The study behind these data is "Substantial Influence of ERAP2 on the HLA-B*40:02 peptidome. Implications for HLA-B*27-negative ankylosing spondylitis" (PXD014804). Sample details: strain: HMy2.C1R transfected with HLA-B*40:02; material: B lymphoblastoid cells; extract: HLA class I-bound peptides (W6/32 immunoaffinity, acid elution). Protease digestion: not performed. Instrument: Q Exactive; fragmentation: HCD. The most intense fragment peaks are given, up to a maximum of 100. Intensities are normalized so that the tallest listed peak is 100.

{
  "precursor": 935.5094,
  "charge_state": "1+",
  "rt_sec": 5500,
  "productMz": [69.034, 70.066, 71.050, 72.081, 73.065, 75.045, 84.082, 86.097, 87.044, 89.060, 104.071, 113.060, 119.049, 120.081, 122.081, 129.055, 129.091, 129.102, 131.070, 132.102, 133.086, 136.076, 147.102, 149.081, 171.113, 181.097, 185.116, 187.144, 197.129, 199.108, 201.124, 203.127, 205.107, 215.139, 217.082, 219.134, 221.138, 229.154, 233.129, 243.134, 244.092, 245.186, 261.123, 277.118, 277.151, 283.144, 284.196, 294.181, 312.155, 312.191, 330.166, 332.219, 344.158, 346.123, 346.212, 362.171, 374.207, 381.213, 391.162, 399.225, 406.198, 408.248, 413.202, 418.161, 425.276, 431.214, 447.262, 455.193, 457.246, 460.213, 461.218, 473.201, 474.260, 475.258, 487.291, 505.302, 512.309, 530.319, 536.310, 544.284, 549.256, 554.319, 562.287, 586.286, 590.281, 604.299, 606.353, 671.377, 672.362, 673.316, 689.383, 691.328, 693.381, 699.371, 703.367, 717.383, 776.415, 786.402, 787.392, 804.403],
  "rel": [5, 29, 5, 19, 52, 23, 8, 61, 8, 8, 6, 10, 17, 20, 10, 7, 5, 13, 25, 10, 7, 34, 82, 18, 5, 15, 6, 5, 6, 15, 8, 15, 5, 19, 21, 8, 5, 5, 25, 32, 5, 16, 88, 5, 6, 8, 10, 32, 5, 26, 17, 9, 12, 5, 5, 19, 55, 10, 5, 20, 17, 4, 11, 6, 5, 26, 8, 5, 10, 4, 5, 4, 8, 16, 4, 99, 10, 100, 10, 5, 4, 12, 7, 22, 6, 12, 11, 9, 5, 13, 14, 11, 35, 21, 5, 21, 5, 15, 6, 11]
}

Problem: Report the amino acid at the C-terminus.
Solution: It is leucine or isoleucine (L/I).

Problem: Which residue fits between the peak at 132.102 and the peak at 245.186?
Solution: That is a gap of 113.084, so it matches leucine or isoleucine (L/I) (residue mass 113.084).

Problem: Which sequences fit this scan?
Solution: SELTPYIL
Match confidence: 0.95

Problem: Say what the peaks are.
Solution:
| m/z | ion |
|---|---|
| 132.102 | y1 |
| 245.186 | y2 |
| 408.248 | y3 |
| 505.302 | y4 |
| 606.353 | y5 |
| 217.082 | b2 |
| 330.166 | b3 |
| 431.214 | b4 |
| 691.328 | b6 |
| 487.291 | y4-H2O |
| 413.202 | b4-H2O |
| 673.316 | b6-H2O |
| 786.402 | b7-H2O |
| 294.181 | int LTP-H2O |
| 312.191 | int LTP |
| 344.158 | int TPY-H2O |
| 362.171 | int TPY |
| 374.207 | int PYI |
| 475.258 | int LTPY |
| 70.066 | imm(P) |
| 86.097 | imm(L/I) |
| 136.076 | imm(Y) |
Looks chimeric with: LEYPTISL, charge 1, m/z 935.51; its peaks: y2 219.134, b2 243.134, y3 332.219, b3 406.198, y5 530.319, b5 604.299, y6 693.381, b6 717.383